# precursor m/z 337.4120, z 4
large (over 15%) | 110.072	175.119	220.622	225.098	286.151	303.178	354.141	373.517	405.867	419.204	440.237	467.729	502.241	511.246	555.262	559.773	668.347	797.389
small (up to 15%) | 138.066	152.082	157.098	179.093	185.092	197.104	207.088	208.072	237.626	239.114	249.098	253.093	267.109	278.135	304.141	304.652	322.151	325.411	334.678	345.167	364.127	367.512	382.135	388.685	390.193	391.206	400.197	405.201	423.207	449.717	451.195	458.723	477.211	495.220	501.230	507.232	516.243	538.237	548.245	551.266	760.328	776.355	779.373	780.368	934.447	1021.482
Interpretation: MPPSHELDHQR
P(correct): 0.99
Modified residues: none
Calculated mass: 1345.6197 Da
Explained intensity: 88%
Backbone bonds with an ion: 10 of 10
Protein match: Rho GTPase-activating protein 8 (ARHGAP8, P85298)
Residues: 43-53
Species: Homo sapiens
Observed mass: 1345.619 Da
Annotation: imm. H at 110.072; y3 at 440.237; y7++ at 467.729; y9++ at 559.773; internal SH at 225.098; y5 at 668.347; y6 at 797.389; y2 at 303.178; y4 at 555.262; y8++ at 511.246; y10+++ at 405.867; y1 at 175.119; y3++ at 220.622; y8-H2O++ at 502.241; y9+++ at 373.517; internal SHE at 354.141; internal PPSH at 419.204; y2-NH3 at 286.151; internal HE at 267.109; internal PSHE at 451.195; y10++++ at 304.652; internal HE-H2O at 249.098; y3-NH3 at 423.207; internal PPSHE at 548.245; internal PS-CO at 157.098; y6-NH3 at 780.368; internal HELD at 495.220; y6-H2O++ at 390.193; y4++ at 278.135; internal PSH-H2O at 304.141; internal DH at 253.093; y6-H2O at 779.373; y7 at 934.447; internal SH-CO at 197.104; internal PS at 185.092; y4-NH3 at 538.237; internal PSH at 322.151; y8 at 1021.482; internal SH-H2O at 207.088; internal HE-CO at 239.114; y7-H2O++ at 458.723; y5++ at 334.678

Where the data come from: Material from Homo sapiens was analysed. Digestion enzyme: trypsin. The data were collected using HCD fragmentation.